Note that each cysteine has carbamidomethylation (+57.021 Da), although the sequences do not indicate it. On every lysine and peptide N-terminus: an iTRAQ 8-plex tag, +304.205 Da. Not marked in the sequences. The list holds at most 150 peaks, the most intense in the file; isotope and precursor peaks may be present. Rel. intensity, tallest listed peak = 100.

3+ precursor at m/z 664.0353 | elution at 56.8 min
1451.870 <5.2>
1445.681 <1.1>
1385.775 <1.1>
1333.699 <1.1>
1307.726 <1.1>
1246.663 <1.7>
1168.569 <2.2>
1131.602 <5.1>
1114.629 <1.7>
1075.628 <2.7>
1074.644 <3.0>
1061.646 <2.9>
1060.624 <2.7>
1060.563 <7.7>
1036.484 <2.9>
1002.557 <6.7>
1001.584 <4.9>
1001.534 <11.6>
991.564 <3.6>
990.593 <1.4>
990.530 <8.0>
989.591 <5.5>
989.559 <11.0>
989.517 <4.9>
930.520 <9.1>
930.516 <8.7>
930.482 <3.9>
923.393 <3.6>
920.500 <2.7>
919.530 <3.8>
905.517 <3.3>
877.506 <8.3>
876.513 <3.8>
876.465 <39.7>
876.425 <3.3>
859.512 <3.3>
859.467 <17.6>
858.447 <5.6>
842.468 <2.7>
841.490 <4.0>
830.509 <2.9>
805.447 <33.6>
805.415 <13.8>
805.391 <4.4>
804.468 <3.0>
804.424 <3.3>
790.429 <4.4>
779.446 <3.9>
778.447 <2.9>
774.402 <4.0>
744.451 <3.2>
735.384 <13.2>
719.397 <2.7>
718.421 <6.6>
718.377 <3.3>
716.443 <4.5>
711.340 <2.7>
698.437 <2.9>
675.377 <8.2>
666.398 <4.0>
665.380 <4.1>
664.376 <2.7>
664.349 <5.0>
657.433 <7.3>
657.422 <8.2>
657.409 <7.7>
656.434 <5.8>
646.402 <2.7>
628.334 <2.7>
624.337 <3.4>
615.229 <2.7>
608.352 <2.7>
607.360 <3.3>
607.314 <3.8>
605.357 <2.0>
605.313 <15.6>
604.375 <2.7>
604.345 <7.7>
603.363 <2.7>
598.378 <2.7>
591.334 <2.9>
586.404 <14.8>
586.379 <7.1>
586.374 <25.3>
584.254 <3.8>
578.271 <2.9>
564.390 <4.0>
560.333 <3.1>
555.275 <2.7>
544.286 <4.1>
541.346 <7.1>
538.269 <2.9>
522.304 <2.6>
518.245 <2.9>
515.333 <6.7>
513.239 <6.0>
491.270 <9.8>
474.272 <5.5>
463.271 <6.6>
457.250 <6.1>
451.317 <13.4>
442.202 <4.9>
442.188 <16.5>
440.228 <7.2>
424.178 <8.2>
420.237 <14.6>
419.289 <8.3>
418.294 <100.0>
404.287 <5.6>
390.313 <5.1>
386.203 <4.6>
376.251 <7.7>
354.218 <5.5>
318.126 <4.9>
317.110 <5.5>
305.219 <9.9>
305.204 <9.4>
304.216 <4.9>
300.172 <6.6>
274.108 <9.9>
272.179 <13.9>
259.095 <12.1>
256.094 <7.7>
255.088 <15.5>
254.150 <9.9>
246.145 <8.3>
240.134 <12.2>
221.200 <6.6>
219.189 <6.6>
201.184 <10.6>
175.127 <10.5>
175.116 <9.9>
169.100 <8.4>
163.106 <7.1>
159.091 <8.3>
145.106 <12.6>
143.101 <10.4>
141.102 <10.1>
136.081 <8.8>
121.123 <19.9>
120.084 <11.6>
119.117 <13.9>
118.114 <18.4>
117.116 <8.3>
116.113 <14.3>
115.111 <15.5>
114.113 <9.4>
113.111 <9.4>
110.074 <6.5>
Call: LPAASDAALASLMWIR
Chance of being right: 0.99
Modified residues: only the fixed ones
Molecular formula: C83[13C]7H148N23[15N]O24S
Matched intensity: 39%
Cleavages seen: 13 of 15
Fragment annotation: {"113.111": "reporter ion", "114.113": "reporter ion", "115.111": "reporter ion", "116.113": "reporter ion", "117.116": "reporter ion", "118.114": "reporter ion", "119.117": "reporter ion", "121.123": "reporter ion", "159.091": "imm(W)", "175.116": "y(1)", "240.134": "int(PAA)", "418.294": "b(1)", "442.188": "int(PAASD)", "457.250": "y(3)-NH3", "474.272": "y(3)", "586.379": "b(3)", "605.313": "y(4)", "657.422": "b(4)", "718.421": "y(5)", "744.451": "b(5)", "805.447": "y(6)", "858.447": "y(7)-H2O", "859.467": "b(6)", "876.465": "y(7)", "930.520": "b(7)", "989.559": "y(8)", "1001.534": "b(8)", "1114.629": "b(9)", "1246.663": "y(11)", "1333.699": "y(12)", "1385.775": "b(12)"}

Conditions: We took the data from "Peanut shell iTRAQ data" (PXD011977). This sample is of Arachis hypogaea origin. Experimental condition: run type: fraction series; material: shell; extract: high-pH reversed-phase peptide fraction; itraq channels: mixed treatment conditions. The proteins underwent trypsin digestion. For these measurements the instrument was TripleTOF 5600.